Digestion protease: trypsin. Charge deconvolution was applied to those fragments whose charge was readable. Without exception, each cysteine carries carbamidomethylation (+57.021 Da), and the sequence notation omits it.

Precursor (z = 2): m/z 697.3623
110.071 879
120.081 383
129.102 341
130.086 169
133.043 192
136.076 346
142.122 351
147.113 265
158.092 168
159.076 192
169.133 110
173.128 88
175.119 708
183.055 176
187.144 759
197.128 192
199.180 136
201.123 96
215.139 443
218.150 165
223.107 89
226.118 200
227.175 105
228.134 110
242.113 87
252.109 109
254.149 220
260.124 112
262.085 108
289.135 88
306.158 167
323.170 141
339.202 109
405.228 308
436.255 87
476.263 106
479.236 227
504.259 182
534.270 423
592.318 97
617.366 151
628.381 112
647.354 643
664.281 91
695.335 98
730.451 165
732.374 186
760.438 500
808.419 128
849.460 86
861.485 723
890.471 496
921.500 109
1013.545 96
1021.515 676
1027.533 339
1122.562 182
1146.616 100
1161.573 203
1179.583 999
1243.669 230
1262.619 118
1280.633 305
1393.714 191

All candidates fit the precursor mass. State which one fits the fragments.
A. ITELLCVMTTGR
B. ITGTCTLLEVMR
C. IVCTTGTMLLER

ITGTCTLLEVMR (B).

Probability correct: 0.99
Peak identities:
mz,ion
175.119,y(1) +R
306.158,y(2) +M
405.228,y(3) +V
534.270,y(4) +E
647.354,y(5) +L
760.438,y(6) +L
861.485,y(7) +T
1021.515,y(8) +C
1122.562,y(9) +T
1179.583,y(10) +G
1280.633,y(11) +T
215.139,b(2) +IT
158.092,y(1)-NH3
289.135,y(2)-NH3
1161.573,y(10)-H2O
1262.619,y(11)-H2O
197.128,b(2)-H2O
254.149,b(3)-H2O
187.144,a(2)
1393.714,p
159.076,int. TG
199.180,int. LL-CO
227.175,int. LL
242.113,int. TGT-H2O
260.124,int. TGT
262.085,int. TC
133.043,imm C(cam)